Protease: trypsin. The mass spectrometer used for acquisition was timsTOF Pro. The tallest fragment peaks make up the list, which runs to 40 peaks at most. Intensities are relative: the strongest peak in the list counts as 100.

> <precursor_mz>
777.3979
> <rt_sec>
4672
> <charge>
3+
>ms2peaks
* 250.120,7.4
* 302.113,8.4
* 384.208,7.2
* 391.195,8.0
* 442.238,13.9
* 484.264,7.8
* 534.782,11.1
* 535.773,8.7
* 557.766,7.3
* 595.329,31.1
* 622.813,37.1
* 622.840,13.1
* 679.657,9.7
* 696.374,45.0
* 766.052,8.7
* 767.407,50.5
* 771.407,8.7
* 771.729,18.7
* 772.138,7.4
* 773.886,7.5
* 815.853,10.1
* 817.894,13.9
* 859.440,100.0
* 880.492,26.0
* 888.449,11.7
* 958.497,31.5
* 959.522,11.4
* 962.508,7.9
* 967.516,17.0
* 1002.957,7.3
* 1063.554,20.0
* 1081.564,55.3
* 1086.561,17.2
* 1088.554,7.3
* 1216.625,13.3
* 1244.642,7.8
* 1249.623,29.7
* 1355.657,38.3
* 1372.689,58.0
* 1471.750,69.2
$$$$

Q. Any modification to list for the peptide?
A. No, none.

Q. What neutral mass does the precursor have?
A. 2329.172 Da, found by subtracting 1.00728 from the m/z and multiplying the difference by 3.

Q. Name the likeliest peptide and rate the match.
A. RGVEPDLLSNYQVYTGMIFK
Estimated confidence: almost certain, 99%

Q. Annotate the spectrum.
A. y5 = 595.329; y6 = 696.374; y7 = 859.440; y8 = 958.497; y9 = 1086.561; y10 = 1249.623; b4 = 442.238; b7 = 767.407; b7++ = 384.208; b8 = 880.492; b9 = 967.516; b9++ = 484.264; b10 = 1081.564; b11 = 1244.642; b11++ = 622.813; b12 = 1372.689; b13 = 1471.750; y9-H2O++ = 534.782; y13-NH3++ = 773.886; b10-H2O = 1063.554; b12-NH3 = 1355.657; b16-NH3++ = 888.449; a11 = 1216.625; p-H2O+++ = 771.407; p-NH3+++ = 771.729; internal YQV = 391.195

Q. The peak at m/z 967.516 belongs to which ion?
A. mz=967.516; ion=b9; description=the first 9 residues (RGVEPDLLS), charge 1+